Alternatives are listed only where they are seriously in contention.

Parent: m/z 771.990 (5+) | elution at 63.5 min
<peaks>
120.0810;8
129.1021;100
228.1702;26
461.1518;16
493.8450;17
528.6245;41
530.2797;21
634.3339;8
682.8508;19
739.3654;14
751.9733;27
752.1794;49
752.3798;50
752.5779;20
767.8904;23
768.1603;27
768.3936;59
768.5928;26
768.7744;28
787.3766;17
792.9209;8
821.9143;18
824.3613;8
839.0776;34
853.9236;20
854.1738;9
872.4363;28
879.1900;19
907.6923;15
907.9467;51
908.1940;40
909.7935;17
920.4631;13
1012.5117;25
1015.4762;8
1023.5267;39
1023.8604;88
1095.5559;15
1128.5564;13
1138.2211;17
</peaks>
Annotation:
- 792.92: y14++
- 872.44: y23+++
- 1138.22: y30+++
- 752.18: y33^5
- 228.17: b2
- 787.38: b7
- 1015.48: b9
- 1128.56: b10
- 1023.86: b27+++
- 768.39: prec-H2O^5
- 768.59: prec-NH3^5
- 461.15: DTED internal
- 752.38: y33^5 iso1
- 752.58: y33^5 iso2
Best hit: VKDTEDVPMILVGNKC[Carbamidomethyl]DLEDERVVGKEQGQN[Deamidated]LAR
Probability: 20%
Also possible: VKDTEDVPMILVGNKC[Carbamidomethyl]DLEDERVVGKEQ[Deamidated]GQNLAR (prob. 15%); VKDTEDVPMILVGNKC[Carbamidomethyl]DLEDERVVGKEQGQ[Deamidated]NLAR (prob. 15%); anything else (prob. 50%)
The fragments leave the site open.

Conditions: Derived from Homo sapiens. The study asks which proteins released by acute myeloid leukemia blasts, either as soluble secreted factors or in extracellular vesicles such as exosomes, might mediate apoptosis resistance as measured by the Anti-Apoptotic Index. This part holds 10 runs in two series (A and B, five each). Sample conditions: clinical group: acute myeloid leukemia; method: Q Exactive LC-MS/MS. Peptides were generated by digestion with trypsin. How were the ions fragmented? By HCD.